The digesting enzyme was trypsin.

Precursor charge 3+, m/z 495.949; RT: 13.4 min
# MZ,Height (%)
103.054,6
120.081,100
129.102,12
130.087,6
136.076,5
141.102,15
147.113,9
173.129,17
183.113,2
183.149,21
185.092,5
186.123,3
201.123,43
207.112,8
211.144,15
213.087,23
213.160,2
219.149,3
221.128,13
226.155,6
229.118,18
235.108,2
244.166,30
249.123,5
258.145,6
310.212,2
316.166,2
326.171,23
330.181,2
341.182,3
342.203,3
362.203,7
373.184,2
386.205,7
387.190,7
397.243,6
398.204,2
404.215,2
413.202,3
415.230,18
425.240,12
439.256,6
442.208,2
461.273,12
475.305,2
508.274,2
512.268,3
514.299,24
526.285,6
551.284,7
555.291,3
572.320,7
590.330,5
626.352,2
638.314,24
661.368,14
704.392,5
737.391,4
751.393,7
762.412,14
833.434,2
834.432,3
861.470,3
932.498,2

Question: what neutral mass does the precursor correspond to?
1484.825 Da, where the mass equals 3 times (m/z − 1.00728).

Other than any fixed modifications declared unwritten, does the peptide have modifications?
None to report.

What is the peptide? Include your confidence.
1. LSPDLVVTFVGNPK	0.99

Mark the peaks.
- 120.081: F immonium
- 129.102: y_1-H2O
- 130.087: y_1-NH3
- 147.113: y_1
- 173.129: a_2
- 183.113: b_2-H2O
- 185.092: internal SP
- 201.123: b_2
- 213.087: internal PD
- 213.160: internal LV
- 221.128: internal TF-CO
- 226.155: y_2-H2O
- 229.118: internal DL
- 244.166: y_2
- 249.123: internal TF
- 326.171: internal PDL
- 341.182: y_3-NH3
- 398.204: y_4-NH3
- 413.202: b_4
- 415.230: y_4
- 425.240: internal PDLV
- 508.274: b_5-H2O
- 514.299: y_5
- 526.285: b_5
- 661.368: y_6
- 762.412: y_7